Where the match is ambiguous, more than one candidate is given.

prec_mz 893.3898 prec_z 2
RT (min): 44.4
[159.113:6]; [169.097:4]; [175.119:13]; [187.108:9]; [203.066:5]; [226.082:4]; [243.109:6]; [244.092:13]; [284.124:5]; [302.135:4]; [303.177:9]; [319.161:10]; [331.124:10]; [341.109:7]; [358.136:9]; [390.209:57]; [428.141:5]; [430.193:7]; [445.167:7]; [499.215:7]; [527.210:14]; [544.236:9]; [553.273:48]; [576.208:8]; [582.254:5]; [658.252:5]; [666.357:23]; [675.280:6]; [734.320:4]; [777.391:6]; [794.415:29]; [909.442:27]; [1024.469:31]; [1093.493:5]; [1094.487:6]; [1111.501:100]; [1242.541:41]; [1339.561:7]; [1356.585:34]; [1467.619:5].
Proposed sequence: VSDQNMSDDQLYSQR - confident, 99%
Matched intensity: 92%
Cleavages seen: 13 of 14
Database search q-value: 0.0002
Protein's organism: Segatella baroniae
Precursor neutral mass: 1784.765 Da
Identified fragments: 175.12 -> y(1), 303.18 -> y(2), 390.21 -> y(3), 553.27 -> y(4), 666.36 -> y(5), 794.42 -> y(6), 909.44 -> y(7), 1024.47 -> y(8), 1111.50 -> y(9), 1242.54 -> y(10), 1356.59 -> y(11), 187.11 -> b(2), 302.14 -> b(3), 430.19 -> b(4), 544.24 -> b(5), 675.28 -> b(6), 777.39 -> y(6)-17, 1093.49 -> y(9)-18, 1339.56 -> y(11)-17, 1467.62 -> y(12)-17, 169.10 -> b(2)-18, 284.12 -> b(3)-18, 527.21 -> b(5)-17, 658.25 -> b(6)-17, 159.11 -> a(2), 203.07 -> SD internal, 243.11 -> QN internal, 244.09 -> DQ internal, 331.12 -> SDQ internal, 358.14 -> DQN internal, 445.17 -> SDQN internal, 1094.49 -> y(9)-18 M+1

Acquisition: This sample is of Segatella baroniae B14 origin. Protein extraction, SDS-PAGE, in-gel tryptic digest, STAGE tips; nano-LC (C18, 110 min gradient) on Q Exactive HF-X, label-free quantification with MaxQuant. Recorded for this sample: strain: B14; material: cells; medium: M2-B. The protease used was trypsin. Fragmentation | HCD.